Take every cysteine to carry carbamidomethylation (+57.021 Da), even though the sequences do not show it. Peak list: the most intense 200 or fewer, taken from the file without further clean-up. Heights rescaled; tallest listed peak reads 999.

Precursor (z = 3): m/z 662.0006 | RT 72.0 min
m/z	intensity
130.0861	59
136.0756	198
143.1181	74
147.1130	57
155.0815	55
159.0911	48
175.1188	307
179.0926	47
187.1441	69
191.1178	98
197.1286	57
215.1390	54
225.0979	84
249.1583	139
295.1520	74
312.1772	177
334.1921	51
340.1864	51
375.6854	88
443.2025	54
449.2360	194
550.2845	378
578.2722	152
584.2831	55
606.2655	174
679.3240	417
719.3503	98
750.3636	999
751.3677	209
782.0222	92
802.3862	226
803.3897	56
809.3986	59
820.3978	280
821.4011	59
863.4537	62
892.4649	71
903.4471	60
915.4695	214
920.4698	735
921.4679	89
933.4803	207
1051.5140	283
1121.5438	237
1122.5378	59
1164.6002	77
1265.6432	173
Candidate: AFSHYLTLMGIAETHHR - confident
PTMs: none
Precursor mass error: +0.7 ppm
Cleavages seen: 13 of 16
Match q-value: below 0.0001
From protein: phosphoenolpyruvate carboxylase (KK1_025033, A0A151SE33)
Position in protein: 91-107
Organism: Cajanus cajan
Neutral mass: 1982.980 Da
Annotated peaks: 175.12 y1, 312.18 y2, 449.24 y3, 550.28 y4, 679.32 y5, 750.36 y6, 375.69 y6++, 863.45 y7, 920.47 y8, 1051.51 y9, 1164.60 y10, 1265.64 y11, 443.20 b4, 606.27 b5, 719.35 b6, 820.40 b7, 933.48 b8, 1121.54 b10, 295.15 y2-NH3, 903.45 y8-NH3, 802.39 b7-H2O, 915.47 b8-H2O, 191.12 a2, 578.27 a5, 187.14 int LT-CO, 197.13 int LT-H2O, 215.14 int LT, 225.10 int SH, 136.08 imm(Y), 751.37 y6 isotope, 803.39 b7-H2O isotope, 821.40 b7 isotope, 921.47 y8 isotope, 1122.54 b10 isotope

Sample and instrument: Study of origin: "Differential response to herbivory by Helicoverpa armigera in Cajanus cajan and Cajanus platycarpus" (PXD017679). The sample under study is from Cajanus cajan. The sample: material: leaf. The enzyme used for digestion was trypsin. Spectra from Q Exactive HF.